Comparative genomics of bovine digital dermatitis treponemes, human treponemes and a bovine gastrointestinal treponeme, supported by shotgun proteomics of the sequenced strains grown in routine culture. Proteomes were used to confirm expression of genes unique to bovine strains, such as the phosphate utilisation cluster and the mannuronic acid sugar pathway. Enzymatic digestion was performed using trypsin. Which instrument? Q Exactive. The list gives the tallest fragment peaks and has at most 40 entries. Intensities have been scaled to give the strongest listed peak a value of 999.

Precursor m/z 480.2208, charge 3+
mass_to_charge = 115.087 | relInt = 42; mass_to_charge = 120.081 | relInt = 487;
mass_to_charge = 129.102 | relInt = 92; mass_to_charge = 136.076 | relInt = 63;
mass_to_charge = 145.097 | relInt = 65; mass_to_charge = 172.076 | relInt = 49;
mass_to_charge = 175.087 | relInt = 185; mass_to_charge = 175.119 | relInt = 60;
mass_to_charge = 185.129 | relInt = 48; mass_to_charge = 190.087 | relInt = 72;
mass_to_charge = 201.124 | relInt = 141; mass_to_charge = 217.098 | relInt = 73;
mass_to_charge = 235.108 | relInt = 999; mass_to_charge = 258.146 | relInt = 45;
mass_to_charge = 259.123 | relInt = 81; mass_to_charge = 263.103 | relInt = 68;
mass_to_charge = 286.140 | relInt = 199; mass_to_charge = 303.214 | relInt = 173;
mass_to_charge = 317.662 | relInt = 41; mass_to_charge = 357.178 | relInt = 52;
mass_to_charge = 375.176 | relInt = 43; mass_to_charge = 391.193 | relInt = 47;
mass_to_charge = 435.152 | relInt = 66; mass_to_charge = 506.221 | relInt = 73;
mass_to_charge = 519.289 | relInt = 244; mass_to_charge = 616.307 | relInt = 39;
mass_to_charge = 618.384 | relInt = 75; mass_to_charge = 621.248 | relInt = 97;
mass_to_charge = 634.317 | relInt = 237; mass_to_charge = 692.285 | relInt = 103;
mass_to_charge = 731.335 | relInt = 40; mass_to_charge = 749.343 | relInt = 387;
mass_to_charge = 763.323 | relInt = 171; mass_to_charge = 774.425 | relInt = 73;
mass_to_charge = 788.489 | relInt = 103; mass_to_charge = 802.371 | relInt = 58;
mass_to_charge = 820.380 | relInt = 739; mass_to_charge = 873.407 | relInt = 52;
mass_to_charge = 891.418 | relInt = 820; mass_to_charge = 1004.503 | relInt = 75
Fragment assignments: 303.214 = y2 +RK, 519.289 = y4 +TD, 634.317 = y5 +D, 317.662 = y5^2+, 749.343 = y6 +D, 375.176 = y6^2+, 820.380 = y7 +A, 891.418 = y8 +A, 1004.503 = y9 +I, 263.103 = b2 +DF, 435.152 = b4 +GD, 129.102 = y1-H2O, 616.307 = y5-H2O, 731.335 = y6-H2O, 802.371 = y7-H2O, 873.407 = y8-H2O, 235.108 = a2, 185.129 = internal-IA, 286.140 = internal-GDI, 357.178 = internal-GDIA, 120.081 = imm. F
Best hit: DFGDIAADDTDRK
Reliability: high
Elemental formula: C59H91N17O25; Error: +2.3 ppm; Cleavages seen: 8 of 12; From protein: C4-type zinc finger protein, DksA/TraR family (FUT82_03930, A0A0B7GXE2); Position in protein: 42-54